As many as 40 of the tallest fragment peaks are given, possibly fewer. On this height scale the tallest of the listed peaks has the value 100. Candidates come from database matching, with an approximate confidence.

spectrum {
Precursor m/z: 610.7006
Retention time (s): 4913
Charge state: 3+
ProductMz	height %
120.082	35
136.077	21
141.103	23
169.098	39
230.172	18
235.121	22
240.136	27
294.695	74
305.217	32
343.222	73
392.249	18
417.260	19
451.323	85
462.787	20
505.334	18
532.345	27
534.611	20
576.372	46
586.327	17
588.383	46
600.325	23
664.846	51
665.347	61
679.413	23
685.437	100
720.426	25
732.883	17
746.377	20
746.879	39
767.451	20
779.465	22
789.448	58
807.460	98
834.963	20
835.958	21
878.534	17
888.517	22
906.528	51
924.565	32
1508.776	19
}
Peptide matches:
1. [TMTpro]-SLASGSVPAAPHK[TMTpro]	confident
Monoisotopic mass: 1829.0656 Da | Precursor error: +7.8 ppm | Explained intensity: 67% | Cleavages seen: 9 of 12 | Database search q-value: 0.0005 | Protein match: Microtubule-associated protein 4 (Map4, P27546) | Position in protein: 713-725 | Protein's organism: Mus musculus | Measured neutral mass: 1829.080 Da
Fragment ions: 141.103 is internal PA-CO; 169.098 is internal PA; 235.121 is internal PH; 240.136 is internal PAA; 294.695 is y2++; 305.217 is tag ion; 343.222 is y3++; 392.249 is b1; 451.323 is y1; 462.787 is y6++; 505.334 is b2; 576.372 is b3; 588.383 is y2; 685.437 is y3; 720.426 is b5; 779.465 is a6; 789.448 is b6-H2O; 807.460 is b6; 878.534 is a7; 888.517 is b7-H2O; 906.528 is b7; 924.565 is y6

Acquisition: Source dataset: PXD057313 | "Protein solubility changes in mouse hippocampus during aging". Origin (species): Mus musculus. Hippocampal tissue fractions run on short gels, in-gel trypsin digestion, TMT18-plex labelling, pooled, basic pH RP fractionation, nano C18 90 min gradient LC-MS/MS on Orbitrap Exploris 480, data-dependent HCD. Proteins were cut into peptides with trypsin. The peptide ions were fragmented by HCD; the mass spectrometer was Orbitrap Exploris 480.